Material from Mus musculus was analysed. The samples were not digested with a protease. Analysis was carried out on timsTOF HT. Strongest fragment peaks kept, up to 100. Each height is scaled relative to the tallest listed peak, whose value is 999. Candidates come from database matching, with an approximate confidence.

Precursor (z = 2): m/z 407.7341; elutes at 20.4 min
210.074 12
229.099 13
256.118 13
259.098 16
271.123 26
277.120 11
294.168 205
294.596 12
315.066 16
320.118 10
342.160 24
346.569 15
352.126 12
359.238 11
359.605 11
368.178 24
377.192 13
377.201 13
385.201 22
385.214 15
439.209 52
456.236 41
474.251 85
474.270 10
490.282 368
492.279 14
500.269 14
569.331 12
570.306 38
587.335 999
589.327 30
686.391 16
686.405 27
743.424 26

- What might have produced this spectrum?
  AGVPMRAL
Confidence: 99%
Not ruled out: none in contention

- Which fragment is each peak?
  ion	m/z
internal PM	229.099
y5^2	294.168
y3	359.238
internal PMR	385.201
b5	456.236
y4	490.282
y5-NH3	570.306
y5	587.335
y6	686.405
y7	743.424

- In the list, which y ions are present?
  y3, y4, y5, y6 and y7.

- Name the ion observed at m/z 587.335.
  m/z 587.335, ion y5, the last 5 residues (PMRAL), charge 1+.

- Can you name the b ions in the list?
  b5.

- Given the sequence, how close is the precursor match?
  theoretical_mz=407.7338; error=+0.7 ppm.